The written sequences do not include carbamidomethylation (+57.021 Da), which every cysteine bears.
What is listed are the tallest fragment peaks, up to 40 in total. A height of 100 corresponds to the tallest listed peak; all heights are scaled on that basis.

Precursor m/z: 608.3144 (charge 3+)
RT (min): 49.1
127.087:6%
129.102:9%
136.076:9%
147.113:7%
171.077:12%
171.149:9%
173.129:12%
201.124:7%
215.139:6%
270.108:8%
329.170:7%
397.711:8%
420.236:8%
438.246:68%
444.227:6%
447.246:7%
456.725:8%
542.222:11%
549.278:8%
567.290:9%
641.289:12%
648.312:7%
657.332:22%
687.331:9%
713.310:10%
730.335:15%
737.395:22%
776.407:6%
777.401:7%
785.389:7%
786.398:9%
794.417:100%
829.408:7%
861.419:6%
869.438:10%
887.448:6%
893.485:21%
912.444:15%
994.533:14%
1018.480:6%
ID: (+43.01)-VGGKESEVTVGGLEPGHK
Reliability: doubtful
Measured neutral mass: 1821.921 Da
Ion assignments:
147.113  y1
438.246  y4
567.290  y5
737.395  y7
794.417  y8
397.711  y8++
893.485  y9
447.246  y9++
994.533  y10
730.335  b7
829.408  b8
129.102  y1-H2O
420.236  y4-H2O
549.278  y5-H2O
776.407  y8-H2O
713.310  b7-NH3
912.444  b9-H2O
456.725  b9-H2O++
173.129  internal VT-CO
201.124  internal VT

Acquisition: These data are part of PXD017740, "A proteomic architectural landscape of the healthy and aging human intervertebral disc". Sample species: Homo sapiens. Proteins were proteolysed with trypsin. Peptides were fragmented with HCD and the spectra were recorded on Orbitrap Fusion Lumos.